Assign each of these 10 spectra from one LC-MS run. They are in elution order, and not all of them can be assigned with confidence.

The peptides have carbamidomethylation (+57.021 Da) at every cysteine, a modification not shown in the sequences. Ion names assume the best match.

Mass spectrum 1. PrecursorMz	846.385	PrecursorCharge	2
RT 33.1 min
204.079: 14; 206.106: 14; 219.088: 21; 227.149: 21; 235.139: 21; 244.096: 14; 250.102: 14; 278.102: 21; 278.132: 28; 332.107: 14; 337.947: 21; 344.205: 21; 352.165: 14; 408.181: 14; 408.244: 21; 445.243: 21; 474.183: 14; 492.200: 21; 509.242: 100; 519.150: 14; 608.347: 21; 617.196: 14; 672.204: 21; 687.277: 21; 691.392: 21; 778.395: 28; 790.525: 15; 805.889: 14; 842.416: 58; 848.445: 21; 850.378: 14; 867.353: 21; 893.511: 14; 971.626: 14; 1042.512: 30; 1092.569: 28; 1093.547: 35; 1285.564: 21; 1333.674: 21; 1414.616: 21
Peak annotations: 278.102 = b2; 408.181 = y3; 445.243 = y4-CH4SO; 474.183 = internal EENT; 492.200 = y4-NH3; 509.242 = y4; 519.150 = b4-NH3; 778.395 = y7-CH4SO; 842.416 = y7; 850.378 = b7; 1042.512 = y9; 1092.569 = y10-CH4SO; 1285.564 = y11; 1414.616 = y12
Plausible peptides:
1. YNEENTVSFVTM[Oxidation]NK (confidence 0.90)
Source protein: Translation elongation factor EF1B, gamma chain, conserved (COLO4_17703, A0A1R3JBT3)
Taxon: Corchorus olitorius
Stretches of unproven order: Y1-N2, E4-N5, T6-V7, S8-V10, M12-K14

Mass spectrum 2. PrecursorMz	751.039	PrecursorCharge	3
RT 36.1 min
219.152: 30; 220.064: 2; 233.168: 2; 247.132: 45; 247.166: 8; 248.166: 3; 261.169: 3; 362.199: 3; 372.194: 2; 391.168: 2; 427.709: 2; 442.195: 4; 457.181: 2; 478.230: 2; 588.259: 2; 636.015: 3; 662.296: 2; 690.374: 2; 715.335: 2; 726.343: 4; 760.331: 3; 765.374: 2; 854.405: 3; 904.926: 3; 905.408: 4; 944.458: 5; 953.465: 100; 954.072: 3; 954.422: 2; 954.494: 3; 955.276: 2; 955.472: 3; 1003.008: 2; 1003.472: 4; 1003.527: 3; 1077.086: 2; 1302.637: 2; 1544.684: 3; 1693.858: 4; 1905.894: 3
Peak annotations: 219.152 = a2; 261.169 = y2; 362.199 = y3; 391.168 = internal FQD; 588.259 = y5-NH3; 726.343 = internal PDEDRL; 904.926 = y16^2; 944.458 = y17-H2O^2; 953.465 = y8; 1003.008 = y18^2; 1003.527 = y18^2 M+1; 1693.858 = y15; 1905.894 = y17
Plausible peptides:
1. VFVPDEDRLAGVNSFQDTNK (confidence 0.90)
Source protein: Acyl-CoA oxidase/dehydrogenase, type 1 (COLO4_14514, A0A1R3JRV8)
Taxon: Corchorus olitorius
Stretches of unproven order: V1-F2, E6-V12, N13-D17, N19-K20

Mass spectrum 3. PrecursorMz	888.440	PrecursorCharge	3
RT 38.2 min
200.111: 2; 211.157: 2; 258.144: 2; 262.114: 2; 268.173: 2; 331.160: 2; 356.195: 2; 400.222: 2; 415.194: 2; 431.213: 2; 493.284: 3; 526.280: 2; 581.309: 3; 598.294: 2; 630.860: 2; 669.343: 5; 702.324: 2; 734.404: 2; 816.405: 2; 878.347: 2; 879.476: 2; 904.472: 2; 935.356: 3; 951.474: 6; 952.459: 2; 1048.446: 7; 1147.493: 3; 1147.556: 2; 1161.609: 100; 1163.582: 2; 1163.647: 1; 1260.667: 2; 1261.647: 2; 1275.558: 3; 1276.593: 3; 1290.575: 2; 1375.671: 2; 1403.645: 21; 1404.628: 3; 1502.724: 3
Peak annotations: 258.144 = y2-NH3; 262.114 = internal NF; 356.195 = internal VGAQ; 493.284 = y4; 581.309 = y11^2; 598.294 = internal PLGCGL; 630.860 = y12^2; 702.324 = b14^2; 734.404 = y7; 878.347 = b8; 935.356 = b9; 951.474 = y9; 1048.446 = b10; 1147.493 = b11; 1161.609 = y11; 1260.667 = y12; 1275.558 = b13; 1403.645 = b14; 1404.628 = b14 M+1; 1502.724 = b15
Plausible peptides:
1. DSNFYGGHGIVGAQVPLGCGLAFAQK (confidence 0.90)
Source protein: pyruvate dehydrogenase (acetyl-transferring) (COLO4_36275, A0A1R3GA95)
Taxon: Corchorus olitorius
Stretches of unproven order: D1-H8, G12-A13, P16-L17, G18-C19, G20-A22, F23-K26

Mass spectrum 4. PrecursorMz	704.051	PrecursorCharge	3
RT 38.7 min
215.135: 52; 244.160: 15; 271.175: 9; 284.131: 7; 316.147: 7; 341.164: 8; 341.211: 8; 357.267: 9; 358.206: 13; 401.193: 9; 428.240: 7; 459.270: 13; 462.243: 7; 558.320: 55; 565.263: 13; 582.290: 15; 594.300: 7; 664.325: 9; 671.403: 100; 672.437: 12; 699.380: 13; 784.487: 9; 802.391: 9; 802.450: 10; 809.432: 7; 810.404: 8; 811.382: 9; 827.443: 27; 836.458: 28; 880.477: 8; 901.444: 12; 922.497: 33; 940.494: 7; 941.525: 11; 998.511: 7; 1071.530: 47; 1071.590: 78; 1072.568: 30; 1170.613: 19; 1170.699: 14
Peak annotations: 699.380 = b13^2; 784.487 = b7; 1170.613 = b11
Plausible peptides:
1. ADVKKIEEEGANLLIGTPGR (confidence 0.60)

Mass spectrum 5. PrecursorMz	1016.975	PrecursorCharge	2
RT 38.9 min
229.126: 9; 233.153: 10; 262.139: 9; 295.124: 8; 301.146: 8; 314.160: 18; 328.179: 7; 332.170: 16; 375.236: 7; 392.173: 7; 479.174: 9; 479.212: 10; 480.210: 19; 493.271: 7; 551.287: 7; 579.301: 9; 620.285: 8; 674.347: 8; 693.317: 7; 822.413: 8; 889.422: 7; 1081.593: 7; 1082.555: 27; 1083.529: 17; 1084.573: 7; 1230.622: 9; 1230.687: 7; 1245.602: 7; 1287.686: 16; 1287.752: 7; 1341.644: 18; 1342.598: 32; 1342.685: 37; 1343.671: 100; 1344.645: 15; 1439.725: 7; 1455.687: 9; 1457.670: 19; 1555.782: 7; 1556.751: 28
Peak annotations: 314.160 = b3-H2O; 332.170 = b3; 375.236 = y3; 674.347 = y6; 1341.644 = y11; 1342.598 = b11-NH3; 1455.687 = y12
Plausible peptides:
1. SPFM[Oxidation]VNPYPYFSPDLSR (confidence 0.90)
Source protein: glucan endo-1,3-beta-D-glucosidase (COLO4_24000, A0A1R3IDM9)
Taxon: Corchorus olitorius
Stretches of unproven order: S1-F3, M4-V5, P7-F11, S12-D14, L15-R17

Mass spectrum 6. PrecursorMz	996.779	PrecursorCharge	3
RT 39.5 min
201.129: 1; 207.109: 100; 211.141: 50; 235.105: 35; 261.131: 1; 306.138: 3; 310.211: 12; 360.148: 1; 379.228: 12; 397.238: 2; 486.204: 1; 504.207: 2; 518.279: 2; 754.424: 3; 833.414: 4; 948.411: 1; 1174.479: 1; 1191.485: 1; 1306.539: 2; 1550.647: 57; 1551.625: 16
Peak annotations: 201.129 = y2-NH3; 207.109 = a2; 211.141 = internal PI; 235.105 = b2; 306.138 = b3; 310.211 = internal PIV; 360.148 = internal DPF; 397.238 = internal PIVS; 504.207 = b5-H2O; 518.279 = y4; 833.414 = y6; 948.411 = y7; 1174.479 = y9-NH3; 1191.485 = y9; 1306.539 = y10; 1550.647 = y12; 1551.625 = y12 M+1
Plausible peptides:
1. SFASEYPIVSIEDPFDQDDWEHYAK (confidence 0.90)
Source protein: phosphopyruvate hydratase (COLO4_29824, A0A1R3HD25)
Taxon: Corchorus olitorius
Stretches of unproven order: S1-F2, S4-D13, P14-F15, Q17-D18, W20-E21, H22-K25

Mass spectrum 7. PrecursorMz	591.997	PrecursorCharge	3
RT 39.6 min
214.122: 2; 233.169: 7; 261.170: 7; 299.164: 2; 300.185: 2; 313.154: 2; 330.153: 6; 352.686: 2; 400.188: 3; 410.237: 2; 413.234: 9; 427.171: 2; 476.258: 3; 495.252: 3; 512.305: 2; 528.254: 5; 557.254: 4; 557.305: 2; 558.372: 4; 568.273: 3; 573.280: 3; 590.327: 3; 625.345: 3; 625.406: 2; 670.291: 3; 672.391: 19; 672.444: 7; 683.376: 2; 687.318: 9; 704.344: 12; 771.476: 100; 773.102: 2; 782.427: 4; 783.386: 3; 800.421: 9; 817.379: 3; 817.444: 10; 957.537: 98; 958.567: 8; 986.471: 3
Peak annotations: 214.122 = internal VN; 233.169 = a2; 261.170 = b2; 476.258 = b4; 558.372 = y5; 573.280 = b5-NH3; 672.391 = y6; 687.318 = b6-NH3; 704.344 = b6; 771.476 = y7; 800.421 = b7-NH3; 817.444 = b7; 957.537 = y8; 986.471 = b8-NH3
Plausible peptides:
1. IFNTNNLWVNLNAIK (confidence 0.99)
Source protein: UTP--glucose-1-phosphate uridylyltransferase (COLO4_19771, A0A1R3J3J9)
Taxon: Corchorus olitorius
Stretches of unproven order: I1-F2, N3-T4, L11-K15

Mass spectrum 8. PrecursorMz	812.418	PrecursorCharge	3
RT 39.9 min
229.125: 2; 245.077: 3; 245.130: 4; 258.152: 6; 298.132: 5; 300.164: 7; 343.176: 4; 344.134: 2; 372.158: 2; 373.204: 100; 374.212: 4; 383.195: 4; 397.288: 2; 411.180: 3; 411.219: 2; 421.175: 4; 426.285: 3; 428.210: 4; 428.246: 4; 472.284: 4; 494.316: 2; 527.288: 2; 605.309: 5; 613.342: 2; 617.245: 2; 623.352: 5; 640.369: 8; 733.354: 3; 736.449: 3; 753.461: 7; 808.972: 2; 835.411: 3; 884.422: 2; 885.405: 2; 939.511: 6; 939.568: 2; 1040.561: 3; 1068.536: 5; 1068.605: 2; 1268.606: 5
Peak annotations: 245.077 = internal DE; 258.152 = y2-H2O; 373.204 = y3; 374.212 = y3 M+1; 411.180 = b4-NH3; 421.175 = internal YQE; 428.210 = b4; 472.284 = y4; 527.288 = b5; 623.352 = b6-NH3; 640.369 = b6; 736.449 = b7-NH3; 753.461 = b7; 939.511 = b9; 1040.561 = a10; 1068.536 = b10; 1268.606 = y10
Plausible peptides:
1. QEGLVLLADEVYQENVYVPEK (confidence 0.90)
Source protein: alanine transaminase (COLO4_30863, A0A1R3H6W6)
Taxon: Corchorus olitorius
Stretches of unproven order: Q1-L4, A8-D9, Y12-Y17, P19-K21

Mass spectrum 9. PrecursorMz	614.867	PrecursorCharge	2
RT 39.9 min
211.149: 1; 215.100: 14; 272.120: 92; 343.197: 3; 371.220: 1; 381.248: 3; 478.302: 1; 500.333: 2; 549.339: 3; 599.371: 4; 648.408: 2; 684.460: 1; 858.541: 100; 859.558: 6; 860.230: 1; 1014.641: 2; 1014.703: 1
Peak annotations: 215.100 = b2; 272.120 = b3; 381.248 = y7^2; 478.302 = y4; 549.339 = y5; 648.408 = y6; 858.541 = y8; 859.558 = y8 M+1; 1014.641 = y10
Plausible peptides:
1. DVGVPLVAFALK (confidence 0.99)
Source protein: Glutamate decarboxylase (COLO4_33009, A0A1R3GWS6)
Taxon: Corchorus olitorius
Stretches of unproven order: D1-V2, F9-K12

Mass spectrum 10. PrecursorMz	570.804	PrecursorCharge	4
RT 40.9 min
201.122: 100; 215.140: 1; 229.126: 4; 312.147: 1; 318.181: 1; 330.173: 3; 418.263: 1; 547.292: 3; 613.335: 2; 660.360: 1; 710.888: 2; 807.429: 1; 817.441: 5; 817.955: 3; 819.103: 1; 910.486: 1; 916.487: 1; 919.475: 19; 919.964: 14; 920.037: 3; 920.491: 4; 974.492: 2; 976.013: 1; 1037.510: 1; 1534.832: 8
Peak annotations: 201.122 = a2; 215.140 = internal IT; 229.126 = b2; 312.147 = b3-H2O; 318.181 = internal LGF; 330.173 = b3; 418.263 = y3; 547.292 = y4; 613.335 = y15^3; 660.360 = y5; 807.429 = y6; 817.441 = y13^2; 817.955 = y13^2 M+1; 910.486 = y15-H2O^2; 919.475 = y15^2; 919.964 = y15^2 M+1; 974.492 = b9; 976.013 = y16^2; 1037.510 = y8; 1534.832 = y12
Plausible peptides:
1. DITLGFVDLLRDDFIEKDR (confidence 0.99)
Stretches of unproven order: D1-I2, G5-F6, D8-L9, L10-R11, K17-R19

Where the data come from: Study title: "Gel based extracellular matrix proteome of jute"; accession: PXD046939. Source organism: Corchorus olitorius. The study builds a reference extracellular matrix (cell wall) proteome of jute seedlings, the stem-rot-susceptible cultivar O-4. The ECM fraction was purified by mechanical disruption and CaCl2 extraction, checked for purity against crude extract and supernatants on 1-D gels, and gel bands of the enriched fraction were identified by LC-MS/MS in three biological replicates. Seedling ECM isolated by grinding, washing, CaCl2 extraction, filtration, concentration and dialysis; 1-D SDS-PAGE, Coomassie staining, in-gel trypsin digestion of bands; Eksigent nanoLC C18 on TripleTOF 6600, positive IDA mode. Sample conditions: strain: O-4; material: seedling. For digestion, trypsin was used. Spectra from TripleTOF 6600.